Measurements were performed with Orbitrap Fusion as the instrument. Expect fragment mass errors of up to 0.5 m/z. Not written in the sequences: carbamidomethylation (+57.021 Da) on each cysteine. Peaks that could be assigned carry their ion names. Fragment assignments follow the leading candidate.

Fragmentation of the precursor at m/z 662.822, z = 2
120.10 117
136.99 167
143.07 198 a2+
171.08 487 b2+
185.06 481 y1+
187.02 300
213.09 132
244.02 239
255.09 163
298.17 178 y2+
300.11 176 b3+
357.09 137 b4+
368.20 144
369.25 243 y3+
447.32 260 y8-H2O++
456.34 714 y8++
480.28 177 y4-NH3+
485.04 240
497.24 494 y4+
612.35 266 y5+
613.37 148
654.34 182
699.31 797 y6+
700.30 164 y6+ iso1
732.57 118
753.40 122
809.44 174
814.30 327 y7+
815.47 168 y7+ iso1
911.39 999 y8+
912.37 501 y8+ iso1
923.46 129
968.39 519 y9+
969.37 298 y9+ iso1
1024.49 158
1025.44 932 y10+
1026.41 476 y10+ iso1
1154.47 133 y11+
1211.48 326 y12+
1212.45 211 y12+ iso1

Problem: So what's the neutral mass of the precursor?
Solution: That works out to 1323.629 Da: (m/z − 1.00728) × 2.

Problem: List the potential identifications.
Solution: LGEGGPDSDQAIR(+10) 99%